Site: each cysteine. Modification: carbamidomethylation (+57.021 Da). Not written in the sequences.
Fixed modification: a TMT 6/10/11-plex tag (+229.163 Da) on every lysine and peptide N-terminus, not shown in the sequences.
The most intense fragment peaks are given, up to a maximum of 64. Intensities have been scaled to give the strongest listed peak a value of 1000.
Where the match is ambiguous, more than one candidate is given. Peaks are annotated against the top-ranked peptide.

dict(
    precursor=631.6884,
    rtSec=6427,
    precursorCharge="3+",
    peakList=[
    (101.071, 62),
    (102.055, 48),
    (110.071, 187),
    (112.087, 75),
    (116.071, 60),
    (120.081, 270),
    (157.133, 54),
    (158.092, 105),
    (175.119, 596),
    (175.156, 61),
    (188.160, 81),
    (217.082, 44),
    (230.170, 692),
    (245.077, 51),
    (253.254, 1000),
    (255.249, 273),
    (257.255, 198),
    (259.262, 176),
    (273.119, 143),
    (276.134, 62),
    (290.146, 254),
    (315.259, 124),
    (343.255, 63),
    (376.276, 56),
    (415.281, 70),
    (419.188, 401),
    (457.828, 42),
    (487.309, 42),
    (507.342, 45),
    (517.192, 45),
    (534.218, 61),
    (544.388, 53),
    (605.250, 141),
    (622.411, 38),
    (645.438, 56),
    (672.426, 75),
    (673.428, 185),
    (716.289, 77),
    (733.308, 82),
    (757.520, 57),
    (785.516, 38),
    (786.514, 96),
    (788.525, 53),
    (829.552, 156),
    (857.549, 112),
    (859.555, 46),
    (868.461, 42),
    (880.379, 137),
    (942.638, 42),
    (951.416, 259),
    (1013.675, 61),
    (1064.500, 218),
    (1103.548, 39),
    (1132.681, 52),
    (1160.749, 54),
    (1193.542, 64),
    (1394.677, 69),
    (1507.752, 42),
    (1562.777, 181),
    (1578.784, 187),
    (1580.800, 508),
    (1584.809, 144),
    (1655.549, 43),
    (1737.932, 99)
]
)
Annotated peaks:
  101.071 imm. Q
  102.055 imm. E
  112.087 imm. R-NH3
  120.081 imm. F
  158.092 y1-NH3
  175.119 y1
  230.170 cleaved tag
  273.119 y2-NH3
  290.146 y2
  315.259 a1
  343.255 b1
  415.281 b3 2+
  419.188 y3
  507.342 b5 2+
  517.192 y4-NH3
  534.218 y4
  605.250 y5
  716.289 y6-NH3
  733.308 y6
  829.552 b3
  880.379 y7
  942.638 b4
  951.416 y8
  1013.675 b5
  1064.500 y9
  1160.749 b6
  1193.542 y10
Potential peptides: {"LKEIAFQADEDR": "99%"}
Mods: only the fixed ones; Formula: C78[13C]8H139N19[15N]2O26; Monoisotopic mass: 1892.0409 Da; Error: +1.3 ppm; Intensity explained: 49%; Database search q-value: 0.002; Precursor neutral mass: 1892.043 Da; Residues whose order the peaks leave open: none

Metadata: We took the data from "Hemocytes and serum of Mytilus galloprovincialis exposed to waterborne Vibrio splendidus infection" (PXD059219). organism=Mytilus galloprovincialis. Digestion: trypsin. Instrument used: LTQ Orbitrap Elite.